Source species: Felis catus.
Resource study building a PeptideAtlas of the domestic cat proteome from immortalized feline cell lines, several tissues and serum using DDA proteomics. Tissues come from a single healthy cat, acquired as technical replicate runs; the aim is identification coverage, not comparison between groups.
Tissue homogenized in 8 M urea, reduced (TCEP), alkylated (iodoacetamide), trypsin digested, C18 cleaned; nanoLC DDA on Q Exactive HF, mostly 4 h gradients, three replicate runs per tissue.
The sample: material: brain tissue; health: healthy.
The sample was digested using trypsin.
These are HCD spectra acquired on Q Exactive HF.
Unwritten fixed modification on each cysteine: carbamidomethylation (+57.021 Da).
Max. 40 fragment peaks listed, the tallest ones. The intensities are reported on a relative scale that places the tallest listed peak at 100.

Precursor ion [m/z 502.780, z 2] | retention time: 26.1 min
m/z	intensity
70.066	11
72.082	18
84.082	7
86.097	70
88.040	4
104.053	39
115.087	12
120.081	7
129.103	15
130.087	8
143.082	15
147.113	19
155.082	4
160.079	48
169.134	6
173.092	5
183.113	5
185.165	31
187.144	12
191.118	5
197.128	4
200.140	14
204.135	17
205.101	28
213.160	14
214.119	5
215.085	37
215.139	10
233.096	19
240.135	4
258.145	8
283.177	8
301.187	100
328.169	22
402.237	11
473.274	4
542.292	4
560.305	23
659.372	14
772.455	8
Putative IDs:
#1 MTLVSATPGK (prob. 99%)
PTMs: none | Molecular formula: C43H77N11O14S | Calculated monoisotopic mass: 1003.5372 Da | From protein: Thioesterase domain-containing protein (ACOT13, A0ABI7ZDU6) | Position in protein: 28-37 | Measured neutral mass: 1003.545 Da
Fragment annotation:
147.113	y1
204.135	y2
301.187	y3
402.237	y4
473.274	y5
560.305	y6
659.372	y7
772.455	y8
233.096	b2
129.103	y1-H2O
130.087	y1-NH3
283.177	y3-H2O
542.292	y6-H2O
215.085	b2-H2O
328.169	b3-H2O
205.101	a2
155.082	int PG
173.092	int AT
185.165	int LV-CO
187.144	int TL-CO
197.128	int TL-H2O
213.160	int LV
215.139	int TL
240.135	int VSA-H2O
258.145	int VSA
70.066	imm(P)
72.082	imm(V)
84.082	imm(K-NH3)
86.097	imm(L/I)
104.053	imm(M)